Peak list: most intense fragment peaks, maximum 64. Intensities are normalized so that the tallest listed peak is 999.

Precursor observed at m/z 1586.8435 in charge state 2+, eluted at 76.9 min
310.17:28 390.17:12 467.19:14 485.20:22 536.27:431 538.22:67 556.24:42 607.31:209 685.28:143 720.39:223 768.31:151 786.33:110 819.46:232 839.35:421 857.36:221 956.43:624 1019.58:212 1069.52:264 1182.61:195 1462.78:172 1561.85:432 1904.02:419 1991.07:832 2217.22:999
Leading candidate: [Carbamidomethyl]-DPQSAETAVLLSGATIVDQSISIVLAPEYK - very low; else D[Carbamidomethyl]PQSAETAVLLSGATIVDQSISIVLAPEYK - very low
Assigned peaks (top candidate): 310.17 = y2+; 390.17 = PEY internal; 467.19 = b4-H2O+; 485.20 = b4+; 536.27 = y4+; 538.22 = b5-H2O+; 556.24 = b5+; 607.31 = y5+; 685.28 = b6+; 720.39 = y6+; 768.31 = b7-H2O+; 786.33 = b7+; 819.46 = y7+; 839.35 = b8-H2O+; 857.36 = b8+; 956.43 = b9+; 1019.58 = y9+; 1069.52 = b10+; 1182.61 = b11+; 1462.78 = y13+; 1561.85 = y14+; 1904.02 = y18+; 1991.07 = y19+; 2217.22 = y21+

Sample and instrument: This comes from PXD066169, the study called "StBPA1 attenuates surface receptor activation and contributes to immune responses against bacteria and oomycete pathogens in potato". organism=Solanum tuberosum. The study examines how the potato immune regulator StBPA1 controls pattern-recognition receptor signalling and resistance to bacterial wilt and late blight. This run is an in vitro kinase assay in which recombinant GST-StBPA was incubated with the MBP-StBAK1 kinase domain, and phosphorylation sites on StBPA were mapped by LC-MS/MS. The sample: material: recombinant protein (GST-StBPA) in vitro kinase reaction; treatment: MBP-StBAK1 kinase domain. Protease for the digest: trypsin. Acquisition instrument: Q Exactive.